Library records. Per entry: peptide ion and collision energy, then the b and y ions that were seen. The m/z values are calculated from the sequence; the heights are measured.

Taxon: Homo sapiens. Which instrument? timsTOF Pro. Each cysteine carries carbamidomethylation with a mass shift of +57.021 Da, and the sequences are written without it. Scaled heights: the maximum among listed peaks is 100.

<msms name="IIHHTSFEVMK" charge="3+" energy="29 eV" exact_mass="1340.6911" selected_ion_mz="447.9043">
<mz_values>251.150 278.153 364.234 377.222 483.246 489.739 501.293 506.264 558.269 602.341 614.811 653.333 689.373 740.365 836.441 841.412 965.484 978.471 1064.552 1115.530</mz_values>
<intensity_values>49 74 49 42 39 40 42 32 29 14 28 33 65 84 25 69 47 100 16 23</intensity_values>
<assignment>"b4(2+)" "y2" "b3" "y3" "b8(2+)" "y8(2+)" "b4" "y4" "y9(2+)" "b5" "y10(2+)" "y5" "b6" "y6" "b7" "y7" "b8" "y8" "b9" "y9"</assignment>
</msms>

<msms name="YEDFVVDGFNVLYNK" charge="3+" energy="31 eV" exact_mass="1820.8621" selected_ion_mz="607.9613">
<mz_values>261.156 375.711 408.140 424.219 477.756 537.303 555.209 636.372 654.277 750.414 753.345 897.483 925.394 954.504 1069.531 1072.462 1168.600</mz_values>
<intensity_values>75 28 66 50 5 63 64 89 47 100 48 20 31 40 31 5 39</intensity_values>
<assignment>"y2" "y6(2+)" "b3" "y3" "y8(2+)" "y4" "b4" "y5" "b5" "y6" "b6" "y7" "b8" "y8" "y9" "b9" "y10"</assignment>
</msms>

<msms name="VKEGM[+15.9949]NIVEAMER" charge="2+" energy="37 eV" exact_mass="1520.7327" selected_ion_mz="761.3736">
<mz_values>228.171 357.213 506.239 561.270 635.282 734.350 788.397 847.434 887.466 961.477 1165.534</mz_values>
<intensity_values>60 69 73 68 100 72 52 38 34 45 51</intensity_values>
<assignment>"b2" "b3" "y4" "b5" "y5" "y6" "b7" "y7" "b8" "y8" "y10"</assignment>
</msms>

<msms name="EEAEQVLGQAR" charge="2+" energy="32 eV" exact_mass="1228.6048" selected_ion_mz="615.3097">
<mz_values>259.092 374.215 431.236 459.172 544.320 643.389 771.447 900.490 971.527</mz_values>
<intensity_values>35 23 27 26 61 100 71 59 24</intensity_values>
<assignment>"b2" "y3" "y4" "b4" "y5" "y6" "y7" "y8" "y9"</assignment>
</msms>

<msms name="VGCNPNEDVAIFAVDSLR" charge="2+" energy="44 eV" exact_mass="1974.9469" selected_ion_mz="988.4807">
<mz_values>288.203 317.128 375.235 431.171 490.262 528.224 589.330 642.266 660.367 771.309 807.436 886.336 920.520 985.404 991.557 1056.442 1090.625 1169.526 1205.652 1334.695 1387.631 1545.791</mz_values>
<intensity_values>58 43 24 100 61 13 59 53 49 41 54 40 30 44 23 20 33 45 35 45 33 43</intensity_values>
<assignment>"y2" "b3" "y3" "b4" "y4" "b5" "y5" "b6" "y6" "b7" "y7" "b8" "y8" "b9" "y9" "b10" "y10" "b11" "y11" "y12" "b13" "y14"</assignment>
</msms>

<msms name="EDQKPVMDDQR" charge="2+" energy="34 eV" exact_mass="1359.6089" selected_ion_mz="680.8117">
<mz_values>245.077 303.178 418.204 501.230 533.231 697.352 763.340 860.393 943.419 988.488 1058.446</mz_values>
<intensity_values>50 87 84 73 49 42 74 100 32 75 42</intensity_values>
<assignment>"b2" "y2" "y3" "b4" "y4" "b6" "y6" "y7" "b8" "y8" "b9"</assignment>
</msms>

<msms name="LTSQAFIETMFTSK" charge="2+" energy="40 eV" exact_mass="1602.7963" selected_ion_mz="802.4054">
<mz_values>430.230 482.261 501.267 613.301 648.335 714.349 761.419 843.392 890.462 956.476 1103.544 1174.581 1389.672</mz_values>
<intensity_values>54 74 100 17 91 44 21 56 25 31 43 46 36</intensity_values>
<assignment>"b4" "y4" "b5" "y5" "b6" "y6" "b7" "y7" "b8" "y8" "y9" "y10" "y12"</assignment>
</msms>

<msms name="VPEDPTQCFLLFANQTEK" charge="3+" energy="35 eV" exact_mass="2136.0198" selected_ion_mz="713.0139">
<mz_values>441.198 475.751 505.262 619.305 639.298 690.342 767.357 837.410 927.388 950.494 1187.540</mz_values>
<intensity_values>51 90 47 100 69 87 8 40 75 45 69</intensity_values>
<assignment>"b4" "y8(2+)" "y4" "y5" "b6" "y6" "b7" "y7" "b8" "y8" "b10"</assignment>
</msms>

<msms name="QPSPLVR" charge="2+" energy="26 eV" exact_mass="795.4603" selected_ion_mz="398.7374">
<mz_values>274.187 387.271 410.203 523.287 571.356 622.356 668.409</mz_values>
<intensity_values>66 37 100 5 58 32 31</intensity_values>
<assignment>"y2" "y3" "b4" "b5" "y5" "b6" "y6"</assignment>
</msms>

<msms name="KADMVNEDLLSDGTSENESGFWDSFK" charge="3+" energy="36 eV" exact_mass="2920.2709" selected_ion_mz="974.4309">
<mz_values>294.181 446.207 496.240 565.282 608.767 682.320 716.804 886.409 903.388 910.404 973.441 974.926 1016.472 1102.484 1129.556 1216.527 1432.602 1590.671</mz_values>
<intensity_values>50 19 57 45 56 29 100 21 35 52 30 45 33 30 20 29 33 15</intensity_values>
<assignment>"y2" "b4" "y4" "b10(2+)" "y10(2+)" "y5" "y12(2+)" "y7" "b8" "b17(2+)" "y8" "b18(2+)" "b9" "y9" "b10" "y10" "y12" "y14"</assignment>
</msms>